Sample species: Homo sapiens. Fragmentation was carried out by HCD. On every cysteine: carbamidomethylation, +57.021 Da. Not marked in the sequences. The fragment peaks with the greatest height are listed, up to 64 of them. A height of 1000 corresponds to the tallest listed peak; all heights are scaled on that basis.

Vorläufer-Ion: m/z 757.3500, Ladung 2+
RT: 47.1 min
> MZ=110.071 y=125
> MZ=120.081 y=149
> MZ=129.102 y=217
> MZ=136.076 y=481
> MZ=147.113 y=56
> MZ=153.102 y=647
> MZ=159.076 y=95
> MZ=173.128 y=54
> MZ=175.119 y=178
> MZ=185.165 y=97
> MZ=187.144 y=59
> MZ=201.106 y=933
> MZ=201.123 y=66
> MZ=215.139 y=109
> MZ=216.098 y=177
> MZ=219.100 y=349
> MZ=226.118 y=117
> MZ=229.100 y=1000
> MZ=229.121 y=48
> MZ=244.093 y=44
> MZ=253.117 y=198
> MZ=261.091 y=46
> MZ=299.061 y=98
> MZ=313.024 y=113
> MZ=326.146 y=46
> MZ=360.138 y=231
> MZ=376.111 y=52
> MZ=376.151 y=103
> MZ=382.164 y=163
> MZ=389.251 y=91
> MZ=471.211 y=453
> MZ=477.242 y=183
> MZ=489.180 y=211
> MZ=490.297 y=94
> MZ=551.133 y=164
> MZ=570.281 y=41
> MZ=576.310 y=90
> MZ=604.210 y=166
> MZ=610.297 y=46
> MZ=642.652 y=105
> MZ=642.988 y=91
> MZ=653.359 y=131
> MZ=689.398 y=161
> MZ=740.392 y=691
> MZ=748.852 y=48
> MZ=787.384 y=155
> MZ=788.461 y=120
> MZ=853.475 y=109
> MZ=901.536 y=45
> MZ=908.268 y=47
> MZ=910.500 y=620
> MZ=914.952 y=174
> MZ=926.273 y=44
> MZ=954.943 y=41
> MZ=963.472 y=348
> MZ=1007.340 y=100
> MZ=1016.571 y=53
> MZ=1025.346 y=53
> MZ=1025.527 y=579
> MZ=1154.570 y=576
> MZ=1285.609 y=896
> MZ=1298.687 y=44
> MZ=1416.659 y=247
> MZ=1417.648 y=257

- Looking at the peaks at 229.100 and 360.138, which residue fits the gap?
  The peaks are 131.038 apart, matching methionine (M) with residue mass 131.040.

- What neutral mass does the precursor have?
  Subtract 1.00728 from the m/z and multiply the result by 2: 1512.685 Da.

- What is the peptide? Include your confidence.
  PMMEDGISYTTLR
Confidence: 0.99

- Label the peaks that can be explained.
  imm. Y 136.076, internal IS-CO 173.128, y(1) 175.119, internal TL-CO 187.144, a(2) 201.106, internal IS 201.123, internal TL 215.139, b(2) 229.100, internal ME 261.091, b(3) 360.138, y(3) 389.251, b(4) 489.180, y(4) 490.297, b(5) 604.210, y(5) 653.359, y(6) 740.392, y(7) 853.475, y(8) 910.500, y(9) 1025.527, y(10) 1154.570, y(11) 1285.609, y(12) 1416.659

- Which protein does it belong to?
  B-cell receptor CD22 (CD22, P20273), residues 754 to 766.

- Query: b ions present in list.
  b2, b3, b4 and b5.